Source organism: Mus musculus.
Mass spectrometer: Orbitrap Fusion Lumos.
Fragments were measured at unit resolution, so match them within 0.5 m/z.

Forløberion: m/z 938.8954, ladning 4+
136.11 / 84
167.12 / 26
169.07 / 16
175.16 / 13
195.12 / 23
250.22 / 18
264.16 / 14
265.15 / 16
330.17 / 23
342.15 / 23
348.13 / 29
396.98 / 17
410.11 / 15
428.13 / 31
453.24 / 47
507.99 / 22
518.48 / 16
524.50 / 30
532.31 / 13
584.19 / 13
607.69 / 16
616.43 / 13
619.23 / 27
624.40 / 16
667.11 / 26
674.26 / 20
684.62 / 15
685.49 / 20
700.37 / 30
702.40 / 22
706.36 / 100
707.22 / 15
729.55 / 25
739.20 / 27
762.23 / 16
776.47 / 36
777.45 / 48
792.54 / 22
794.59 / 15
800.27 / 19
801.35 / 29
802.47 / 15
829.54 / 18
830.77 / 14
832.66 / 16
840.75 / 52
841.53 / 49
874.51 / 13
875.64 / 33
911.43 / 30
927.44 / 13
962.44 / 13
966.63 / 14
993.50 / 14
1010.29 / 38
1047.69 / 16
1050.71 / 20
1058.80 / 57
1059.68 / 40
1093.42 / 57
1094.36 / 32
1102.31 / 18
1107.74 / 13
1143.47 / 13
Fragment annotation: y1 +R = 175.16, y3 +RP = 428.13, y4^2+ +V = 264.16, y5 +P = 624.40, y7 +PA = 792.54, y7^2+ = 396.98, y10 +PAS = 1047.69, y10^2+ = 524.50, y12^2+ +LA = 616.43, y13^2+ +T = 667.11, y16^2+ +PNH = 840.75, y19^3+ +TAS[Phospho] = 674.26, y20^2+ +P = 1058.80, y20^3+ = 706.36, y22^3+ +PS[Phospho] = 794.59, y17-H3PO4^2+ = 875.64, b7-H3PO4 = 800.27, b3-H3PO4 or y6^2+ = 348.13, y20-H3PO4^2+ or y19^2+ = 1010.29, b19-H3PO4^2+ or y21-H3PO4^2+ = 1093.42
Best hit: T[Phospho]PS[Phospho]PPEEPS[Phospho]PLPS[Phospho]PTAS[Phospho]PNHTLAPASPAPVRPR (probable, 85%); or T[Phospho]PS[Phospho]PPEEPS[Phospho]PLPSPT[Phospho]AS[Phospho]PNHTLAPASPAPVRPR (outside chance, 5%)
The doubt is over which residue is modified.
Calculated monoisotopic mass: 3751.5528 Da
Protein match: Amphiphysin (Amph, Q7TQF7)
Position in protein: 260-292
Residues the ladder does not order: T1-L11, P12-S13, T15-S17, P18-H20, L22-A23, P24-S26, P27-A28, R31-P32